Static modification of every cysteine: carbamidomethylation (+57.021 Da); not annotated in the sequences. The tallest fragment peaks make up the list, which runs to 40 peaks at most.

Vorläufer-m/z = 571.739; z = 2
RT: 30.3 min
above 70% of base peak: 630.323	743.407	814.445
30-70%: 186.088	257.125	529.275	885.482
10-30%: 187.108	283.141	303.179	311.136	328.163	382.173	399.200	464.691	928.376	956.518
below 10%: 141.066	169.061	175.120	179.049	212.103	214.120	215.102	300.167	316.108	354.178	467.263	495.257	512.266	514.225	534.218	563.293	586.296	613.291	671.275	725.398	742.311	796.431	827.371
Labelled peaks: 187.108 a2 | 928.376 y8 | 464.691 y8++ | 742.311 y6 | 671.275 y5 | 179.049 y1 | 514.225 y9++ | 215.102 b2 | 534.218 y4 | 316.108 y2 | 827.371 b8
ID: DVGEAHFAHC (strong, 90%)
Chemical formula: C48H67N15O16S; Theoretical neutral mass: 1141.4611 Da; Bond coverage: 7 of 9; Precursor neutral mass: 1141.463 Da; Order not fixed by the main ion series: G3-E4, F7-A8
Likely co-fragmented peptide: ANAAALTPEQR [z=2] - 175.120 y1 | 186.088 b2 | 257.125 b3 | 303.179 y2 | 328.163 b4 | 399.200 b5 | 529.275 y4 | 630.323 y5 | 743.407 y6 | 814.445 y7 | 885.482 y8 | 956.518 y9

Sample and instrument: The peptides come from proteins digested with trypsin. MS instrument: Orbitrap Fusion Lumos | fragmentation: HCD.